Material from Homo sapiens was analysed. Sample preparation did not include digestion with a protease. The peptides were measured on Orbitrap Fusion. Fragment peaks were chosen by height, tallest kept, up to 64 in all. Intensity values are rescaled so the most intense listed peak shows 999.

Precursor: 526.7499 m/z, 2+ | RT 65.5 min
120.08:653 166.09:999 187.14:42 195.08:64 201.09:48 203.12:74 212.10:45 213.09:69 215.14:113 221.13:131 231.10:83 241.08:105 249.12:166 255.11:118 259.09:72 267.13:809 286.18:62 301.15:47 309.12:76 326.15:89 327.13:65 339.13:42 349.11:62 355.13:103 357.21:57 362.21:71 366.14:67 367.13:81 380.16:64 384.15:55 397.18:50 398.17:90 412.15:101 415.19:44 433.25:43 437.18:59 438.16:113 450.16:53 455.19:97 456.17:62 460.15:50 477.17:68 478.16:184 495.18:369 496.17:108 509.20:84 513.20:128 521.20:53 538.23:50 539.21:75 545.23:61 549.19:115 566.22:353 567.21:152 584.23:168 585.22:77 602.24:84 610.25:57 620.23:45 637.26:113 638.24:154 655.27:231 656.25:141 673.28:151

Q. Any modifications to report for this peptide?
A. No, none to report.

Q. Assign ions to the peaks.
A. 166.09 is y1 +F, 267.13 is y2 +T, 259.09 is b2 +EE, 602.24 is b6, 673.28 is b7 +A, 249.12 is y2-H2O, 362.21 is y3-H2O, 433.25 is y4-H2O, 241.08 is b2-H2O, 355.13 is b3-H2O, 412.15 is b4-H2O, 513.20 is b5-H2O, 584.23 is b6-H2O, 585.22 is b6-NH3, 655.27 is b7-H2O, 656.25 is b7-NH3, 231.10 is a2, 187.14 is int IT-CO, 215.14 is int IT, 286.18 is int AIT, 301.15 is int GTAA, 357.21 is int TAAI, 120.08 is F immonium

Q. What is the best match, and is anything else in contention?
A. EENGTAAITF - 99%